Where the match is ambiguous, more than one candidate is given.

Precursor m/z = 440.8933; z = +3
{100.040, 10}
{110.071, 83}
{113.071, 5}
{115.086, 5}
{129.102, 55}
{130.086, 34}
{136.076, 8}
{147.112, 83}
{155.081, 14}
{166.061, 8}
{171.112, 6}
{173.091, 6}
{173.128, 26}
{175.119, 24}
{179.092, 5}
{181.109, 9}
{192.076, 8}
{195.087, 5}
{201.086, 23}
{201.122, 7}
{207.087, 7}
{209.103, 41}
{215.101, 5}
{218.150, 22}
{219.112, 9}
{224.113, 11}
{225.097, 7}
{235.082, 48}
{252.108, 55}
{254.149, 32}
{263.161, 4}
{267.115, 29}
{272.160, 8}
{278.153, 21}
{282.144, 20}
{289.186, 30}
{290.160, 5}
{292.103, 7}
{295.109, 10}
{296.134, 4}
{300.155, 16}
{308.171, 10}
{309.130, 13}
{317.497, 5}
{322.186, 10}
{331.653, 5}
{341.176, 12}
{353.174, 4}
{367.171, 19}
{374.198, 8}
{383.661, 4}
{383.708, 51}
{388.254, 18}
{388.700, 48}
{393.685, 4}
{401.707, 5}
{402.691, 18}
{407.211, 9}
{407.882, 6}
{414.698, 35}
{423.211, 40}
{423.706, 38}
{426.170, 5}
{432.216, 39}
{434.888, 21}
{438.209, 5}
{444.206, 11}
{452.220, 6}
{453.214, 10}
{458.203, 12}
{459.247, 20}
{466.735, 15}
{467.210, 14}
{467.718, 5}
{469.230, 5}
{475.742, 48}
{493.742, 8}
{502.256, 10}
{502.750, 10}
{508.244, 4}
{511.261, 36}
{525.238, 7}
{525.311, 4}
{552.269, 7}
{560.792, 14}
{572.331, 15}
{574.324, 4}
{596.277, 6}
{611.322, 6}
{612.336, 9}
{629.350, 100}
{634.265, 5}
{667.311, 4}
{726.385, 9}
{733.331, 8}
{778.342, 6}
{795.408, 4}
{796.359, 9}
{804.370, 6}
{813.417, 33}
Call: (ac)-GTVAHSNSHVAAK, very strong, 99%
Precursor mass error: -0.1 ppm
Explained intensity: 44%
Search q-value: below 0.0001
Measured neutral mass: 1319.658 Da
What each peak is:
147.112  y1 +K
218.150  y2 +A
289.186  y3 +A
388.254  y4 +V
525.311  y5 +H
263.161  y5++
612.336  y6 +S
726.385  y7 +N
813.417  y8 +S
407.211  y8++
475.742  y9++ +H
511.261  y10++ +A
341.176  y10+++
560.792  y11++ +V
374.198  y11+++
611.322  y12++ +T
407.882  y12+++
100.040  b1 +(ac)-G
201.086  b2 +T
300.155  b3 +V
508.244  b5 +AH
796.359  b8 +SNS
467.210  b9++ +H
552.269  b11++ +VA
129.102  y1-H2O
130.086  y1-NH3
201.122  y2-NH3
795.408  y8-H2O
466.735  y9-H2O++
502.256  y10-H2O++
502.750  y10-NH3++
282.144  b3-H2O
778.342  b8-H2O
458.203  b9-H2O++
173.091  a2
272.160  a3
434.888  p-H2O+++
296.134  internal-AHS
308.171  internal-VAH
426.170  internal-HSNS
438.209  internal-NSHV
110.071  Imm-H
Further peaks fit a co-eluting peptide: NHGIHFR/2 at m/z 440.73, with y1 175.119, b2 252.108, b3 309.130, y2 322.186, y3 459.247, y4 572.331, y5 629.350

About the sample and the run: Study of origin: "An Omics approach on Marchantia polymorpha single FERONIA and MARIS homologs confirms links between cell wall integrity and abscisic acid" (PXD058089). The sample under study is from Marchantia polymorpha. The sample: run type: fraction series; material: thallus with rhizoids; pooled conditions: Tak-1, Tak-2, Mpfer-1, Mpmri-1; extract: strong cation exchange fractionation; fraction: SCX fraction 8. Enzymatic digestion was performed using trypsin. Instrument: Q Exactive Plus, HCD.